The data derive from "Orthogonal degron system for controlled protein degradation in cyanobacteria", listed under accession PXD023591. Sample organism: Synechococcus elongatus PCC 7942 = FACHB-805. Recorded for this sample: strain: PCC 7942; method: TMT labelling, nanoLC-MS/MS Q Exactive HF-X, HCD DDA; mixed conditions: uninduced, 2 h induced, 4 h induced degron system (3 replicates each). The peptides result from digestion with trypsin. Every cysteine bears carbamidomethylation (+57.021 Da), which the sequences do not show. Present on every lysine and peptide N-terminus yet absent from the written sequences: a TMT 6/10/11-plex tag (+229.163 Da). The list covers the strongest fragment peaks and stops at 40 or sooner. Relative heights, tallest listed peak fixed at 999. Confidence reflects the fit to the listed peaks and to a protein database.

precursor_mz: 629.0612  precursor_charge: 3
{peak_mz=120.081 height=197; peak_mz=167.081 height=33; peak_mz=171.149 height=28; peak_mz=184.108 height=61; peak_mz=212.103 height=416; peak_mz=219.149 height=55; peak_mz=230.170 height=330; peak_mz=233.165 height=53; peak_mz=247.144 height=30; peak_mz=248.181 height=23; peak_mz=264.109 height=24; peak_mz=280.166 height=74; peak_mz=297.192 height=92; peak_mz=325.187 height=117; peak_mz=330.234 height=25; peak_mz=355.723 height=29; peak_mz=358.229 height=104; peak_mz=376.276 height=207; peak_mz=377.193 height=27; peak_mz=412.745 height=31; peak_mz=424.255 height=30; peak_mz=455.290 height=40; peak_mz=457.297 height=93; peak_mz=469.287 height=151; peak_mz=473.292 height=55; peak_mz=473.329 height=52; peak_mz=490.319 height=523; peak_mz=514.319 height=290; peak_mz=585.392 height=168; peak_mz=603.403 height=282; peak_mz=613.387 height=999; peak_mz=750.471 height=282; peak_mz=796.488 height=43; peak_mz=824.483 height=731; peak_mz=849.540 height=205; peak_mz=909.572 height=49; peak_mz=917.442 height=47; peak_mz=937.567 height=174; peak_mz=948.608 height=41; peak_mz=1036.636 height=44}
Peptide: QVGVPNIVVFLNK (prob. 0.99)
PTMs: only the fixed ones; Elemental formula: C83[13C]8H151N19[15N]2O21; Theoretical neutral mass: 1884.1602 Da; Mass error: +0.8 ppm; Matched intensity: 89%; Backbone bonds with an ion: 11 of 12; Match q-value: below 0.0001; From protein: Elongation factor Tu (tuf, P33171); Residues: 125-137; Taxon: Synechococcus elongatus; Precursor neutral mass: 1884.162 Da; Order not shown by the fragments: P5-N6
Identified fragments: 376.276 y1 | 490.319 y2 | 603.403 y3 | 750.471 y4 | 849.540 y5 | 948.608 y6 | 358.229 b1 | 457.297 b2 | 514.319 b3 | 613.387 b4 | 824.483 b6 | 937.567 b7 | 1036.636 b8 | 473.292 y2-NH3 | 585.392 y3-H2O | 330.234 a1 | 796.488 a6 | 909.572 a7 | 184.108 PN-CO internal | 212.103 PN internal | 219.149 VF-CO internal | 247.144 VF internal | 325.187 PNI internal | 424.255 VPNI internal | 120.081 Imm-F | 230.170 intact tag